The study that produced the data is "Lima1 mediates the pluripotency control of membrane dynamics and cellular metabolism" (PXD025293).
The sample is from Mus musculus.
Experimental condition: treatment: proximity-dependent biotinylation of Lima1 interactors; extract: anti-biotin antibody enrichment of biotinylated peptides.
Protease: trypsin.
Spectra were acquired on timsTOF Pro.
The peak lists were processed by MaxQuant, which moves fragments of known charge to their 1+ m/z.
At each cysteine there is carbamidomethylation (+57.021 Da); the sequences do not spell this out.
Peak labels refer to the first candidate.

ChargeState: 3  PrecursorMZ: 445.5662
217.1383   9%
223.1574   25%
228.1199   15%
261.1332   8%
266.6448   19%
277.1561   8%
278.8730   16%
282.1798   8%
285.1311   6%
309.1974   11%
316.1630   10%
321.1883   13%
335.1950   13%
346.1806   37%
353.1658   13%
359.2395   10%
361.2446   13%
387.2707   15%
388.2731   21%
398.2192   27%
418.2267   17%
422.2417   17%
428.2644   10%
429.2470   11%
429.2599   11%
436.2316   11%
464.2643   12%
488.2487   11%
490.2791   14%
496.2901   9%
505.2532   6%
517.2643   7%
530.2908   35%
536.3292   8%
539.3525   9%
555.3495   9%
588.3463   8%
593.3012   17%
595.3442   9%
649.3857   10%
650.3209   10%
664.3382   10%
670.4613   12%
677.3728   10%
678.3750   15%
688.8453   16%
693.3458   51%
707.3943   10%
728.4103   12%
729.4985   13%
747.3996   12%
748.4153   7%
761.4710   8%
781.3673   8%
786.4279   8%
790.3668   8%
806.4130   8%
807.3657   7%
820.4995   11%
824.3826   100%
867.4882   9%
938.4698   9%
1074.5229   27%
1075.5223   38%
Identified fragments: 530.29 = y4+, 693.35 = y5+, 824.38 = y6+, 1074.52 = y8+, 398.22 = b3+, 807.37 = y6-NH3+
Best match: FIHLMYHFAR, probability 98%
Modified residues: none; Elemental formula: C65H91N17O12S; Explained intensity: 26%; Bond coverage: 5 of 9; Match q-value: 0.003; Neutral mass: 1333.677 Da